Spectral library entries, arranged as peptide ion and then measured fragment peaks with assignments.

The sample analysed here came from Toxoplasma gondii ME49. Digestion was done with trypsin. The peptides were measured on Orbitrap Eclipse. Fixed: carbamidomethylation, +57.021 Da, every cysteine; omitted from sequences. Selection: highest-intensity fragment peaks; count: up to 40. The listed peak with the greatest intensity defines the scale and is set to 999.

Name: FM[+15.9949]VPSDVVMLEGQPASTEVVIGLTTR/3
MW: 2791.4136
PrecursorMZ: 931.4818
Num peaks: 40
136.075 92
169.097 129 int(PA)
181.523 195
214.086 156
243.134 136 int(LE)
295.112 169 b2
371.195 86
377.218 103 y3
394.180 166 b3
399.188 178 int(VPSD)
498.257 179 int(PSDVV)
512.240 93
547.321 527 y5
568.288 89
586.297 96
660.404 310 y6
672.389 154
672.882 225
759.476 326 y7
792.362 192 b7
843.494 86
850.347 190
858.541 332 y8
891.430 310 b8
987.581 201 y9
1022.468 160 b9
1023.472 191 b9 13C
1036.949 91
1088.638 173 y10
1089.627 123
1135.558 126 b10
1137.487 90
1175.659 297 y11
1246.702 134 y12
1248.691 110
1343.754 953 y13
1344.758 999 y13 13C
1450.681 97
1529.815 181
1658.887 106
Confidence: confident, 99%

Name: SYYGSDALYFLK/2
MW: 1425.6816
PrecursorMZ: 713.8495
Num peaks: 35
95.496 34
110.071 76
114.143 38
120.081 119 imm(F)
120.535 33
129.102 94 y1-H2O
130.086 51 y1-NH3
136.075 526 imm(Y)
147.112 73 y1
153.218 45
175.119 65
223.108 999 a2
251.103 243 b2
256.093 186
260.197 125 y2
274.104 224
276.299 50
387.187 175
407.267 120 y3
444.205 60
569.343 274
570.332 173 y4
607.278 58
682.431 79
683.416 60 y5
754.460 135 y6
769.457 197
840.491 171
869.480 70 y7
927.527 606
956.515 189 y8
995.528 82 y9-H2O
1013.532 524 y9
1040.612 358
1176.597 418 y10
Confidence: confident, 99%

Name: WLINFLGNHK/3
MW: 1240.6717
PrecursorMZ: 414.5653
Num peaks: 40
86.096 740 imm(L/I)
110.071 334 imm(H)
120.080 996 imm(F)
129.102 95 y1-H2O
130.064 153
132.080 379
156.076 93
159.091 815 imm(W)
170.060 705
198.127 132
199.180 310
200.143 128
228.134 160 int(IN)
234.124 122
255.149 352
266.161 237 y2-H2O
272.175 432 a2
283.143 281
284.172 320 y2
291.120 239
292.104 98
300.171 275 b2
301.150 122
309.131 188 int(GNH)
327.141 108
368.234 167
375.202 83 int(INF)
396.228 134
420.199 258
422.216 85 int(LGNH)
437.228 82 y4-H2O
438.210 277 y4-NH3
455.236 999 y4
510.272 287 b4-NH3
551.293 104 y5-NH3
568.321 375 y5
657.343 125 b5-NH3
715.390 211 y6
812.409 131 y7-NH3
829.433 371 y7
Confidence: confident, 99%

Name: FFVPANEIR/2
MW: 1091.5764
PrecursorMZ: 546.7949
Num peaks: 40
84.044 39 imm(E-H2O)
84.080 23
86.096 195 imm(L/I)
101.070 34
110.071 39
120.080 292 imm(F)
129.102 35
130.086 25
136.075 41
141.102 27
143.117 52
147.113 41
171.113 28
173.128 40
175.119 71 y1
181.521 57
201.124 23
213.086 27
219.149 26
267.149 472 a2
288.203 58 y2
295.144 395 b2
350.193 187 y6++
412.184 27 int(PANE)
432.236 26
446.701 94
511.275 35
531.289 34 y4
602.328 79 y5
620.300 41
632.305 61
680.311 35
682.350 50 y6-NH3
699.379 999 y6
779.363 51
795.355 27
798.447 190 y7
878.474 25
892.422 36
945.500 41
Confidence: confident, 99%

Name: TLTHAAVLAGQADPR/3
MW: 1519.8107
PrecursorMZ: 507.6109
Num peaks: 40
101.070 67 imm(Q)
129.065 47 int(AG)
129.101 50
157.097 74
175.119 170 y1
185.091 62
186.088 49 int(GQ)
187.144 67 a2
197.128 70 b2-H2O
199.180 131
215.139 89 b2
227.176 56
254.113 89
272.123 80
272.172 999 y2
288.204 62
304.162 163
312.178 50
377.714 78
387.272 58
458.237 53 y4
516.317 78
524.283 82 b5
586.295 57 y5
595.322 206 b6
604.286 76
629.328 300
643.318 177 y6
644.371 153
676.382 64 b7-H2O
694.391 356 b7
714.355 132 y7
717.371 73
755.408 74
772.432 130
786.454 51
788.407 338
807.474 144 b8
829.444 158
916.478 173
Confidence: confident, 99%